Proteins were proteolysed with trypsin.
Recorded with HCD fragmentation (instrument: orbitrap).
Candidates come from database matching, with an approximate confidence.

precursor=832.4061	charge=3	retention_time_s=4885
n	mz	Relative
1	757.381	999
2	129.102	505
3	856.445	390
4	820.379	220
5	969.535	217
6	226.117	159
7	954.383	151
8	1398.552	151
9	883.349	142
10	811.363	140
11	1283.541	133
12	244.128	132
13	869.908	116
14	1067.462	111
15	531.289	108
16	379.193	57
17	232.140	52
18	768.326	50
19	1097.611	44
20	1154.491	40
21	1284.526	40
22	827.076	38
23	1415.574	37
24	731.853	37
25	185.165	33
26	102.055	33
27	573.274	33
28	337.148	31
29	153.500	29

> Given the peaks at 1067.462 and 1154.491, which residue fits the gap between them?
A difference of 87.029 is observed; it matches serine (S), residue mass 87.032.

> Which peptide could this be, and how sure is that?
DRYFADDALSEDKLVPEGIEGR
Est. probability: 99%

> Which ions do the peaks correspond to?
y7 757.381, y8 856.445, b14(2+) 820.379, y9 969.535, b8 954.383, b12 1398.552, b7 883.349, b14-18(2+) 811.363, b11 1283.541, internal DK 244.128, b15(2+) 869.908, b9 1067.462, y5 531.289, y7(2+) 379.193, y2 232.140, b6 768.326, y10 1097.611, b10 1154.491, immonium E 102.055

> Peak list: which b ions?
b6, b7, b8, b9, b10, b11, b12, b14 and b15.

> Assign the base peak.
The identity of the m/z 757.381 peak is y7: the last 7 residues (PEGIEGR), charge 1+.